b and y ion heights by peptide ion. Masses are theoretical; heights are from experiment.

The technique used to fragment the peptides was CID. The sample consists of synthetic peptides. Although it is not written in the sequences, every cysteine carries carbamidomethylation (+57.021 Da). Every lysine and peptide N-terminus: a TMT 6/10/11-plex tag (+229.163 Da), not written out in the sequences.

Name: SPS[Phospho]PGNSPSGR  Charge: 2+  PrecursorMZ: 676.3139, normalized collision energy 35
<peaks>
	<317.202, 0.15> = b1+
	<319.172, 0.01> = y3+
	<414.255, 0.04> = b2+
	<416.225, 0.08> = y4+
	<503.257, 0.10> = y5+
	<518.216, 0.02> = y10++
	<581.253, 0.09> = b3+
	<617.300, 0.07> = y6+
	<735.328, 0.02> = b5+
	<771.374, 1.00> = y8+
	<849.371, 0.06> = b6+
	<936.403, 0.02> = b7+
	<938.373, 0.08> = y9+
	<1035.426, 0.11> = y10+
	<1177.509, 0.02> = b10+
</peaks>

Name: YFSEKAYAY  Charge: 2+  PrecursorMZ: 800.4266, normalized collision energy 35
<peaks>
	<393.234, 0.12> = b1+
	<540.302, 0.07> = b2+
	<557.321, 0.22> = b5++
	<592.839, 0.48> = b6++
	<627.334, 0.04> = b3+
	<674.371, 1.00> = b7++
	<709.890, 0.82> = b8++
	<756.377, 0.13> = b4+
	<844.477, 0.13> = y5+
	<973.519, 0.05> = y6+
	<1060.551, 0.14> = y7+
	<1113.635, 0.01> = b5+
	<1184.672, 0.02> = b6+
	<1207.620, 0.20> = y8+
</peaks>

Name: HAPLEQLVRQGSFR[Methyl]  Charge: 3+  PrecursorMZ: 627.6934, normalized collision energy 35
<peaks>
	<189.135, 0.05> = y1+
	<240.632, 0.02> = y4++
	<268.163, 0.03> = b3++
	<324.705, 0.03> = b4++
	<336.203, 0.02> = y2+
	<367.229, 0.22> = b1+
	<389.226, 0.07> = b5++
	<423.235, 0.03> = y3+
	<432.246, 0.02> = y7++
	<438.266, 0.29> = b2+
	<453.256, 0.36> = b6++
	<480.257, 0.16> = y4+
	<488.788, 0.05> = y8++
	<509.798, 0.15> = b7++
	<535.319, 0.05> = b3+
	<552.817, 0.39> = y9++
	<559.332, 0.06> = b8++
	<608.315, 0.20> = y5+
	<617.339, 0.11> = y10++
	<637.383, 0.11> = b9++
	<648.403, 0.06> = b4+
	<673.881, 0.04> = y11++
	<701.412, 0.04> = b10++
	<722.407, 0.57> = y12++
	<729.923, 0.05> = b11++
	<757.926, 0.74> = y13++
	<764.416, 0.07> = y6+
	<773.439, 0.13> = b12++
	<777.446, 0.28> = b5+
	<846.973, 0.33> = b13++
	<863.485, 1.00> = y7+
	<905.504, 0.03> = b6+
	<1018.588, 0.03> = b7+
	<1117.657, 0.02> = b8+
</peaks>